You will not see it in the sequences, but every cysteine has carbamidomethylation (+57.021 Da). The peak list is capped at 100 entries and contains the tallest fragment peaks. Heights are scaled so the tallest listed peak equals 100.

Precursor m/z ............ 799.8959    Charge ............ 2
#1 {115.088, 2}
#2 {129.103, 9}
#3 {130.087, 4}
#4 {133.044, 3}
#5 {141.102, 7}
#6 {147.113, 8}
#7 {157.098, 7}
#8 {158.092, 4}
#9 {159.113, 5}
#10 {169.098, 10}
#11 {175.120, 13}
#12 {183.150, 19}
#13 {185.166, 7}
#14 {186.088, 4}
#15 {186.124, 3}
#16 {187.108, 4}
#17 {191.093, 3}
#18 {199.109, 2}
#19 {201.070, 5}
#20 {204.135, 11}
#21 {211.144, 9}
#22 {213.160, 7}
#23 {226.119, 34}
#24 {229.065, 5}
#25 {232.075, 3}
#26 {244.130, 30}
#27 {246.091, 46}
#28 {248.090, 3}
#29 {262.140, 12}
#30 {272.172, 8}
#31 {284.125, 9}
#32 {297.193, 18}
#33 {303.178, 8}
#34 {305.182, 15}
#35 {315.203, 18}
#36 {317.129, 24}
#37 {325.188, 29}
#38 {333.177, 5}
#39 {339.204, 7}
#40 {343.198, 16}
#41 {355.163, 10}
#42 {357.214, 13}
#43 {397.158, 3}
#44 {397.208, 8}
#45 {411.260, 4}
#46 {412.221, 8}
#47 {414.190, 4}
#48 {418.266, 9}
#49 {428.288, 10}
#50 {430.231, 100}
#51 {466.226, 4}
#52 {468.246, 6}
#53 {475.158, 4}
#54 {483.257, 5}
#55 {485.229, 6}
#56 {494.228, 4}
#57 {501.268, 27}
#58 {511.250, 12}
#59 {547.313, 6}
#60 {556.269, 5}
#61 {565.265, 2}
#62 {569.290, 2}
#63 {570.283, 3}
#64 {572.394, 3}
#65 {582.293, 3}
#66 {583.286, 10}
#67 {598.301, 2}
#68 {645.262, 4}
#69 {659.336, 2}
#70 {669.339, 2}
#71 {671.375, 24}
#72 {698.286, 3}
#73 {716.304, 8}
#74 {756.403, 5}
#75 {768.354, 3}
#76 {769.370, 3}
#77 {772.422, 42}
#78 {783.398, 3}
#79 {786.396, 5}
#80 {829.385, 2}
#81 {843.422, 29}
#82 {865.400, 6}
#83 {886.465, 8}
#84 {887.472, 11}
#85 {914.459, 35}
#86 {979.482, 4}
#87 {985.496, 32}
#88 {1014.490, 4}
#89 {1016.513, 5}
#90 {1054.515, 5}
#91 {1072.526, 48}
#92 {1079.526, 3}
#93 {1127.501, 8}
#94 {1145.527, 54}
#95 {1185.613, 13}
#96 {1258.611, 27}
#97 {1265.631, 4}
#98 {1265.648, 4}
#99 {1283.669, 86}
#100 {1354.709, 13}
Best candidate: MNAPLGENPQELTGK
Reliability: 99%
Formula: C67H111N19O24S; Mass error: +0.2 ppm; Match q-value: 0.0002; Protein match: PRC-barrel domain protein (SRIMR7_11620, A0ABY3YY85); Residues: 1-15; Order not fixed by the main ion series: M1-N2, G6-E7, P9-Q10
Matched peaks: 129.103 (y1-H2O), 130.087 (y1-NH3), 147.113 (y1), 186.124 (y2-H2O), 187.108 (y2-NH3), 204.135 (y2), 229.065 (b2-NH3), 246.091 (b2), 305.182 (y3), 317.129 (b3), 339.204 (APLG internal), 355.163 (PQE internal), 397.158 (b4-NH3), 397.208 (PLGE internal), 418.266 (y4), 468.246 (PQEL internal), 511.250 (PLGEN internal), 547.313 (y5), 569.290 (PQELT internal), 772.422 (y7), 886.465 (y8), 1054.515 (y10-H2O), 1072.526 (y10), 1185.613 (y11), 1265.631 (y12-NH3)

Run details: Organism: Streptomyces rimosus subsp. rimosus. Conditions of this sample: material: cells. The proteins had been digested by trypsin. Measured on Q Exactive HF. The software merged each recognised isotope cluster into one peak at charge 1.